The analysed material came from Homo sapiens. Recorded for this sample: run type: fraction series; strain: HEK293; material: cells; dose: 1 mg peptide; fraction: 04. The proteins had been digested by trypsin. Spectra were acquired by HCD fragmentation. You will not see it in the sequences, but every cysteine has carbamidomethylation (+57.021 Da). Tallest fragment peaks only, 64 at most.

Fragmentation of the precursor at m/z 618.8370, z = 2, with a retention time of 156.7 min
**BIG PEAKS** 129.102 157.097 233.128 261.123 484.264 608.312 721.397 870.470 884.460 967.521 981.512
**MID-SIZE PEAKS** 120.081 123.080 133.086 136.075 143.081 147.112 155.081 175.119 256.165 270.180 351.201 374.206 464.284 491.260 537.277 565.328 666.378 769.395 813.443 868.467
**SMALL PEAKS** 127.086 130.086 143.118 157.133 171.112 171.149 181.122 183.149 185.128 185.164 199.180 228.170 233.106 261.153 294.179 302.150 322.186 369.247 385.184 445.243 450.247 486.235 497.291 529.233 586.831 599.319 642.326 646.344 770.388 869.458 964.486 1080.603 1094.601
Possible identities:
#1 (carb)-VIPYIASQFR | confident
Calculated monoisotopic mass: 1235.6663 Da
Matched intensity: 56%
Bond coverage: 9 of 9
Protein's organism: Homo sapiens
Fragment ions: 981.512: y8, 721.397: y6, 608.312: y5, 261.123: int(PY), 233.128: int(PY-CO), 884.460: y7, 143.081: b1, 491.260: y8^2, 120.081: immonium F, 537.277: y4, 175.119: y1, 256.165: b2, 374.206: int(IPY), 136.075: immonium Y, 964.486: y8-NH3, 322.186: y2, 1094.601: y9, 445.243: int(PYIA), 450.247: y3, 228.170: a2, 157.133: int(IA-CO), 185.128: int(IA)